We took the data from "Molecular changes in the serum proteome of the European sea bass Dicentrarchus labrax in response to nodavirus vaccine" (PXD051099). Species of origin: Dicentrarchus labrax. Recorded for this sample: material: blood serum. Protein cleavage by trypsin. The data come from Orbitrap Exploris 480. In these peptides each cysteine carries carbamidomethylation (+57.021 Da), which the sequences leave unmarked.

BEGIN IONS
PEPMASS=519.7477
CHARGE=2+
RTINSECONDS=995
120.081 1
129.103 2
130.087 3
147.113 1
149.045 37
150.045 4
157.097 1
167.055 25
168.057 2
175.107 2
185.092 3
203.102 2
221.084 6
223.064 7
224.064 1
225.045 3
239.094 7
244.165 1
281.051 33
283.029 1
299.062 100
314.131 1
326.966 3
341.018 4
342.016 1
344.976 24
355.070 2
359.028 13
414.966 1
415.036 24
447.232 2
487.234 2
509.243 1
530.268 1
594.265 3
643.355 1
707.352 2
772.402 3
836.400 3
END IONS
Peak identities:
y4: 447.232
y5 +M[Oxidation]: 594.265
y6 +L: 707.352
y7 +E: 836.400
b2 +TT: 203.102
y5-CH4SO: 530.268
y6-CH4SO: 643.355
b2-H2O: 185.092
b3-H2O: 314.131
a2: 175.107
Top hit: TTELM[Oxidation]SANR (confidence 90%)
Mods: oxidation on M5
Formula: C40H71N13O17S
Monoisotopic mass: 1037.4812 Da
Mass error: -0.3 ppm
Protein match: Antithrombin-III (serpinc1, A0A8P4GC31)
Protein positions: 157-165
Residues the ladder does not order: S6-R9